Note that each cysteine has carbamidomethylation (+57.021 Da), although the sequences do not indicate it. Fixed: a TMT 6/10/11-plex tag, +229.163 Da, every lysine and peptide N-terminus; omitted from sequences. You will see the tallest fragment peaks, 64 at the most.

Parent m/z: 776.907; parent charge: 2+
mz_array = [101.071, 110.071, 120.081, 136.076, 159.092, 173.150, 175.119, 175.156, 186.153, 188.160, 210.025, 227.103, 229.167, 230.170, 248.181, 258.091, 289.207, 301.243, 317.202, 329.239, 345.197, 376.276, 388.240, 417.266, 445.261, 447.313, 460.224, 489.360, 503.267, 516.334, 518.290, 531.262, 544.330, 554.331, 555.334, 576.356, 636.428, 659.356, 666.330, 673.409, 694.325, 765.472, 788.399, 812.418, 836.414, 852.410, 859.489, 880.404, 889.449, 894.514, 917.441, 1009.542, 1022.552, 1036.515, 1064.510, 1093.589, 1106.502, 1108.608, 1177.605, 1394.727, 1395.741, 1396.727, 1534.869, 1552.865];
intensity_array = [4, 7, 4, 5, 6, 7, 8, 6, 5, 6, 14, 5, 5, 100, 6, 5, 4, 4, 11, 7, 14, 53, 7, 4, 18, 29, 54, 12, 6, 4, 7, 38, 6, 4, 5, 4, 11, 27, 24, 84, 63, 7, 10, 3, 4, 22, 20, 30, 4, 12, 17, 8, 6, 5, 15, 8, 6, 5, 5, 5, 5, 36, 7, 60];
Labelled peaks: 376.276: y1 | 447.313: y2 | 576.356: y3 | 673.409: y4 | 859.489: y5 | 1022.552: y6 | 1093.589: y7 | 345.197: b1 | 460.224: b2 | 531.262: b3 | 694.325: b4 | 880.404: b5 | 1106.502: b7 | 317.202: a1 | 503.267: a3 | 666.330: a4 | 852.410: a5 | 227.103: internal-PE | 136.076: immonium Y | 159.092: immonium W | 230.170: whole tag
Interpretation: DDAYWPEAK 99%
Mods: only the fixed ones
Elemental formula: C66[13C]8H107N13[15N]2O21
Calculated monoisotopic mass: 1551.7975 Da
Matched intensity: 59%
Bonds covered: 8 of 8
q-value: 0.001
Protein match: Scaffold attachment factor B1 (SAFB, Q15424)
Organism: Homo sapiens
Observed mass: 1551.799 Da
Residues the ladder does not order: none

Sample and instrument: Sample from Homo sapiens. The sample: material: esophageal biopsy; multiplexed: Barrett's esophagus, paired adjacent normal and non-Barrett's control biopsies. Peptides were produced with trypsin as the protease. Spectra from Q Exactive HF-X. Processing: isotope clusters collapsed and converted to charge 1; other peaks left as measured.